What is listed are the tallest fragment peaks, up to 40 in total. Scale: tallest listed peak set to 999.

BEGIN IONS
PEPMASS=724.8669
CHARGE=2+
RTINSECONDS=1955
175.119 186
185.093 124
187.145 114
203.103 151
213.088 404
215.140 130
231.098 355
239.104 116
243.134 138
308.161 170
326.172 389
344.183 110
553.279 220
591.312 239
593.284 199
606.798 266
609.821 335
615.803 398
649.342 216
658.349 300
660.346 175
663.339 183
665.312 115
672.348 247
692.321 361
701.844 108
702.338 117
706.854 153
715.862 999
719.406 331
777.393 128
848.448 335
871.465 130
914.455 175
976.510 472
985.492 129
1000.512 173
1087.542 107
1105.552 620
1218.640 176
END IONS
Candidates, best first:
- ETIEQEKRSEIS: 0.99
Modifications: none
Calculated monoisotopic mass: 1447.7155 Da
Explained intensity: 70%
Backbone bonds with an ion: 9 of 11
From protein: Thymosin beta-10 (TMSB10, P63313)
Protein positions: 33-44
Organism: Homo sapiens
Measured neutral mass: 1447.719 Da
Order taken from the database: R8-E10
Ion assignments: 715.86 parent-H2O²⁺ | 1105.55 y9 | 976.51 y8 | 213.09 b2-H2O | 615.80 b10²⁺ | 326.17 b3-H2O | 231.10 b2 | 609.82 y10²⁺ | 848.45 y7 | 719.41 y6 | 606.80 b10-H2O²⁺ | 672.35 b11²⁺ | 591.31 y5 | 553.28 y9²⁺ | 663.34 b11-H2O²⁺ | 1218.64 y10 | 660.35 y11²⁺ | 203.10 a2 | 243.13 int(IE) | 215.14 int(TI) | 187.15 int(TI-CO) | 344.18 b3 | 1087.54 y9-H2O

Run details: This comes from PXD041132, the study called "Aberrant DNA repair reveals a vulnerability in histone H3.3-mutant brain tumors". Material from Homo sapiens was analysed. The sample: strain: U2OS; material: cells (histone gel bands from total extract). Proteolysis was carried out with trypsin. Which instrument and fragmentation? Q Exactive HF and HCD.